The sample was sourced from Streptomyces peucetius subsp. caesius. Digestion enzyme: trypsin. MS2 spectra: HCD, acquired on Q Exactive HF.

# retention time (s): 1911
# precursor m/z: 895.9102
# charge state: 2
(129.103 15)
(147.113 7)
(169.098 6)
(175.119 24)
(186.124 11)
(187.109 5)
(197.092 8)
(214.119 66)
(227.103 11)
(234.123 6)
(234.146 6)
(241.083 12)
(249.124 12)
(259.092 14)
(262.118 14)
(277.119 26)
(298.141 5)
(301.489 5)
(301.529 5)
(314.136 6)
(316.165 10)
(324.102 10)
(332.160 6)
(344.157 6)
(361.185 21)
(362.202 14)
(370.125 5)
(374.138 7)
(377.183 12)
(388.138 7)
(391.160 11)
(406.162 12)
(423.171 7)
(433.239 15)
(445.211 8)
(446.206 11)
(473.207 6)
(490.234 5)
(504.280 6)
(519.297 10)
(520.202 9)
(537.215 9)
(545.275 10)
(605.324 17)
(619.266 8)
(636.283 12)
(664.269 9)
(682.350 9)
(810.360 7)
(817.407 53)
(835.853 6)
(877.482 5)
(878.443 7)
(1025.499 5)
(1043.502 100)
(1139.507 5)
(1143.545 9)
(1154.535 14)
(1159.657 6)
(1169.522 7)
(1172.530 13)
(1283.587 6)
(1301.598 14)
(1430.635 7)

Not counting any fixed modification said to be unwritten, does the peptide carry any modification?
Nope.

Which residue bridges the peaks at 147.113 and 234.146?
The observed gap, 87.033, agrees with the residue mass of serine (S), 87.032.

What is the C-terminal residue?
Lysine, K.

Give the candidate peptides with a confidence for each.
VNFEEEPEPDTAAGASK
Confidence in the match: 0.99
Also possible: n/a

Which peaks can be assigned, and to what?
{"y1": 147.113, "y2": 234.146, "y4": 362.202, "y5": 433.239, "y6": 504.280, "y7": 605.324, "y9": 817.407, "y11": 1043.502, "y12": 1172.530, "y13": 1301.598, "y14": 1430.635, "b2": 214.119, "b3": 361.185, "b4": 490.234, "b5": 619.266, "y1-H2O": 129.103, "y11-H2O": 1025.499, "y12-H2O": 1154.535, "y13-H2O": 1283.587, "b2-NH3": 197.092, "b3-NH3": 344.157, "b4-NH3": 473.207, "a2": 186.124, "EP internal": 227.103, "NF-CO internal": 234.123, "EE-H2O internal": 241.083, "FE-CO internal": 249.124, "EE internal": 259.092, "NF internal": 262.118, "FE internal": 277.119, "PDT internal": 314.136, "EEE-H2O internal": 370.125, "EEE internal": 388.138, "NFE internal": 391.160, "FEE internal": 406.162, "NFEE internal": 520.202}

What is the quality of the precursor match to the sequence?
Referenced to the computed m/z of 895.9076, the error is +2.9 ppm.

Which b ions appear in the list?
b2, b3, b4 and b5.

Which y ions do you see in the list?
y1, y2, y4, y5, y6, y7, y9, y11, y12, y13 and y14.

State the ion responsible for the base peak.
The ion y11 accounts for m/z 1043.502: the last 11 residues (PEPDTAAGASK), charge 1+.